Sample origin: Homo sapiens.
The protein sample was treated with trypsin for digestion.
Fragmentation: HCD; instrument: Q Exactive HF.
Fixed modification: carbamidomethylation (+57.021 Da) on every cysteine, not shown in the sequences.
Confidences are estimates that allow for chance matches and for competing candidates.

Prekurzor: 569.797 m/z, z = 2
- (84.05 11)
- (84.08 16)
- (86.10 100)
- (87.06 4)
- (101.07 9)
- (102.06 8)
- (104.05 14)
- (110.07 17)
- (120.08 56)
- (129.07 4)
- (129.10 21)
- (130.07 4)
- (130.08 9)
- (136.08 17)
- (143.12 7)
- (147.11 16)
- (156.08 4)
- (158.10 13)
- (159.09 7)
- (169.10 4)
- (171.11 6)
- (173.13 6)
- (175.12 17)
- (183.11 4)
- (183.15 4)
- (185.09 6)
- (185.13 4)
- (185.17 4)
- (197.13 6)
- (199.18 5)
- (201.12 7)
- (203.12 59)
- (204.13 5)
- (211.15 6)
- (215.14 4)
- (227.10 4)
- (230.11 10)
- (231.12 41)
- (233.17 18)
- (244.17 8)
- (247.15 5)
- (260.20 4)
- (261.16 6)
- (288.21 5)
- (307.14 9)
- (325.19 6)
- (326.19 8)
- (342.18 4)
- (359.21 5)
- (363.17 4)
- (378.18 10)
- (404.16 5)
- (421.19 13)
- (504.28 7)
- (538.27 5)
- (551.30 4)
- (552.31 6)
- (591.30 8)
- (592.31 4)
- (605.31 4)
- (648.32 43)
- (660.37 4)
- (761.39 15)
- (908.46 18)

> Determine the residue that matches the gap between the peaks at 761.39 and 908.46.
The separation is 147.07, consistent with phenylalanine (F) at residue mass 147.07.

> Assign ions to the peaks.
* 147.11 = y1
* 307.14 = y2
* 421.19 = y3
* 591.30 = y5
* 648.32 = y6
* 761.39 = y7
* 908.46 = y8
* 504.28 = y9 2+
* 231.12 = b2
* 378.18 = b3
* 605.31 = b6
* 129.10 = y1-H2O
* 130.08 = y1-NH3
* 404.16 = y3-NH3
* 203.12 = a2
* 143.12 = int(IG-CO)
* 171.11 = int(IG)
* 233.17 = int(FI-CO)
* 247.15 = int(VF)
* 261.16 = int(FI)
* 84.08 = K-NH3 immonium
* 86.10 = L/I immonium
* 87.06 = N immonium
* 104.05 = M immonium
* 120.08 = F immonium

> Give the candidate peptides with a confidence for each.
MVFIGGINCK
Estimated confidence: 99%